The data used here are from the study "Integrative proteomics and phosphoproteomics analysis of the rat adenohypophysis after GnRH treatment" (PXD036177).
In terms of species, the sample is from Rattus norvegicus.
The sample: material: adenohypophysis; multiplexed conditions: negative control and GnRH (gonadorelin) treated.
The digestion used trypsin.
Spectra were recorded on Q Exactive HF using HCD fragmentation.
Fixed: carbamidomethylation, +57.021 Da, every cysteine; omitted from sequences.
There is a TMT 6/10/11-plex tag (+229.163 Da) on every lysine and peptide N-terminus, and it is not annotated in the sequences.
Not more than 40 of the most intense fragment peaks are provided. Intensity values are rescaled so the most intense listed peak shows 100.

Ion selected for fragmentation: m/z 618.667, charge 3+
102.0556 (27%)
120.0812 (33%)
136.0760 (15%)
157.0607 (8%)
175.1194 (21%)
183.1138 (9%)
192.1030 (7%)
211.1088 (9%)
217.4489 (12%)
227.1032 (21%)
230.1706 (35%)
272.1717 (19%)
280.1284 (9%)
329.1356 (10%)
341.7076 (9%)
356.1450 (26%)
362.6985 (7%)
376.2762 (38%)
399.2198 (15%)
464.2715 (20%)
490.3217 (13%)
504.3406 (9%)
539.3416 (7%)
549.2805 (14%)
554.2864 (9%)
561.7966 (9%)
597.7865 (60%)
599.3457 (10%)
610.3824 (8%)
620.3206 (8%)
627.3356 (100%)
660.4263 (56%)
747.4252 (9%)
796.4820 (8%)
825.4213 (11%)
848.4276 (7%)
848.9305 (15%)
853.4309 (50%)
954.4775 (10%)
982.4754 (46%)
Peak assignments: 376.2762 y1, 660.4263 y4, 399.2198 y5²⁺, 554.2864 y7²⁺, 490.3217 b2, 747.4252 b4, 102.0556 E immonium, 120.0812 F immonium, 136.0760 Y immonium, 230.1706 tag ion
Candidates:
- FLQEYFDGNLK with a sodium ion in place of a proton (+21.982 Da); the site is not settled	0.90
From protein: Protein disulfide-isomerase A3 (Pdia3, P11598) | Species: Rattus norvegicus | Measured neutral mass: 1852.979 Da